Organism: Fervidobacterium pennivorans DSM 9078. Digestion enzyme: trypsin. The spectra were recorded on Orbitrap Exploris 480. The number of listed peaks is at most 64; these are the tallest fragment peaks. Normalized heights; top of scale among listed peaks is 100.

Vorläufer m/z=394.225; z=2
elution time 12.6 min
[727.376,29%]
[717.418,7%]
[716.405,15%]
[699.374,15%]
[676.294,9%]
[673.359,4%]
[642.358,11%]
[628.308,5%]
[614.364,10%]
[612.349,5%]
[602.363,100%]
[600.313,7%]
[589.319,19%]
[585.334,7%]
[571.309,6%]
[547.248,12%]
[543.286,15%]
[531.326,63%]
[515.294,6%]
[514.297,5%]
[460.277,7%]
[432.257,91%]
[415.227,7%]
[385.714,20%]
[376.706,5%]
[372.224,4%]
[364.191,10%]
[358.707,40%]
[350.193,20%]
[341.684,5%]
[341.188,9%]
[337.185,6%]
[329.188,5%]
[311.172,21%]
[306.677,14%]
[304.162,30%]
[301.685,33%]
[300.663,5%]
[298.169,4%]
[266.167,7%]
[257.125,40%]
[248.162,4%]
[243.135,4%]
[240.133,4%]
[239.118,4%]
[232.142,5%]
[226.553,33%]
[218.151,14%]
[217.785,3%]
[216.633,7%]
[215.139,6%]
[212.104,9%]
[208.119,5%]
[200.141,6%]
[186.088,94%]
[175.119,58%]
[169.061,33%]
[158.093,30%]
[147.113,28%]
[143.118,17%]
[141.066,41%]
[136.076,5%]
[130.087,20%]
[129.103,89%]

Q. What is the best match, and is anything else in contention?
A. ANAVKER
Match confidence: almost certain, 99%

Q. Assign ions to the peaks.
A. 175.12 -> y1, 304.16 -> y2, 432.26 -> y3, 531.33 -> y4, 266.17 -> y4²⁺, 602.36 -> y5, 301.69 -> y5²⁺, 716.41 -> y6, 358.71 -> y6²⁺, 186.09 -> b2, 257.13 -> b3, 415.23 -> y3-NH3, 514.30 -> y4-NH3, 585.33 -> y5-NH3, 699.37 -> y6-NH3, 350.19 -> y6-NH3²⁺, 169.06 -> b2-NH3, 239.12 -> b3-H2O, 158.09 -> a2, 385.71 -> parent-NH3²⁺

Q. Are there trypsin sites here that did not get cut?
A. Count: 1. Location: after K5.

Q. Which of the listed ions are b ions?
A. b2 and b3.

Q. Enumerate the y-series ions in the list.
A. y1, y2, y3, y4, y5 and y6.